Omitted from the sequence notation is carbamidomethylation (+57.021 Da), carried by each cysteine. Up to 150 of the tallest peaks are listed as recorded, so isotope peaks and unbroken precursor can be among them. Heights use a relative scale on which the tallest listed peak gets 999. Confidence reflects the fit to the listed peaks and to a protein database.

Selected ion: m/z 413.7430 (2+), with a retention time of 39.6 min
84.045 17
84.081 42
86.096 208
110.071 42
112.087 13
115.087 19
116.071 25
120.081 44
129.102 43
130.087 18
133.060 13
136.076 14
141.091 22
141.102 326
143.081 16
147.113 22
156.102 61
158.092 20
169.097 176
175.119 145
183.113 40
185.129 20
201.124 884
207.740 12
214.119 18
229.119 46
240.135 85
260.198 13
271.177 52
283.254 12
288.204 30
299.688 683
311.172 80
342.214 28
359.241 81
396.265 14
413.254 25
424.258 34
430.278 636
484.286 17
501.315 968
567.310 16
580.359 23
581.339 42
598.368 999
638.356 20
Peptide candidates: {"DIPAAALR": "99%"}
Mods: none | Share of listed intensity explained: 91% | Cleavages seen: 6 of 7 | From protein: Rhoptry protein ROP8 (ROP8, A0A125YFK9) | Precursor neutral mass: 825.471 Da | Order taken from the database: D1-I2
Peak labels:
- y1+, 175.119
- y2+, 288.204
- y3+, 359.241
- y4+, 430.278
- y5+, 501.315
- y6+, 598.368
- y6++, 299.688
- b2+, 229.119
- y1-NH3+, 158.092
- y2-NH3+, 271.177
- y3-NH3+, 342.214
- y5-NH3+, 484.286
- y6-NH3+, 581.339
- a2+, 201.124
- int. AA-CO, 115.087
- int. PA-CO, 141.102
- int. AA, 143.081
- int. PA, 169.097
- int. AL, 185.129
- int. AAA, 214.119
- int. PAA, 240.135
- int. PAAA, 311.172
- int. PAAAL, 424.258
- immonium L/I, 86.096
- immonium R-NH3, 112.087

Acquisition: The sample was taken from Toxoplasma gondii ME49. Experimental condition: strain: ME49; extract: in-gel tryptic digest. Peptides were produced with trypsin as the protease. MS used: Orbitrap Eclipse.